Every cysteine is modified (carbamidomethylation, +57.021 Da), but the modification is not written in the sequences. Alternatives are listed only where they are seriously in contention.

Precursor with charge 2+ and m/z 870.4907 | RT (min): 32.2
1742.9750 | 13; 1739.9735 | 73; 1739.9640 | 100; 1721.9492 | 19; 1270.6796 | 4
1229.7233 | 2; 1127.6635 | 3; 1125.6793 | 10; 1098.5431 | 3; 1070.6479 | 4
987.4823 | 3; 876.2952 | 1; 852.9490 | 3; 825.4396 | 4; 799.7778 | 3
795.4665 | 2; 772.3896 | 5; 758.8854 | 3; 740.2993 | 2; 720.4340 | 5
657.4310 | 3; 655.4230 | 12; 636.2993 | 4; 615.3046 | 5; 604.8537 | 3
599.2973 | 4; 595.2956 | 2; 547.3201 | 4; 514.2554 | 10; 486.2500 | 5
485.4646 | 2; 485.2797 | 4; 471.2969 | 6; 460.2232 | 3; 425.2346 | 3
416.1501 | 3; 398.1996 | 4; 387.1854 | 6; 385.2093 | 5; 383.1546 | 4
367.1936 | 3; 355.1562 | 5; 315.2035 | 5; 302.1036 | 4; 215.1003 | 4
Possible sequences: {"EGDVLTGVNTVAIRPAK": "very likely, 90%"}
Modified residues: none
Molecular formula: C75H130N22O25
Mass error: +5.2 ppm
Explained intensity: 35%
Bond coverage: 6 of 16
Taxon: Brucella abortus
Residues the ladder does not order: E1-D3, V4-L5, G7-V11, A12-I13, P15-K17
Assigned peaks:
302.1036: b3
315.2035: y3
383.1546: b4-H2O
471.2969: y4
514.2554: b5
604.8537: y12-H2O++
615.3046: b6
655.4230: y6
1125.6793: y11
1739.9735: parent

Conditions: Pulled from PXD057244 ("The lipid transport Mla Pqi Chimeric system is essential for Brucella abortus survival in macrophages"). Sample: Brucella abortus. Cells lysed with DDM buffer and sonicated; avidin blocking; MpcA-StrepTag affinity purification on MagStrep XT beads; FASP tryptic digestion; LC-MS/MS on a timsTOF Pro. Recorded for this sample: material: cell lysate; extract: Strep-tag affinity pull-down of MpcA (MagStrep XT beads). The proteins had been digested by trypsin. Note that the instrument was timsTOF Pro.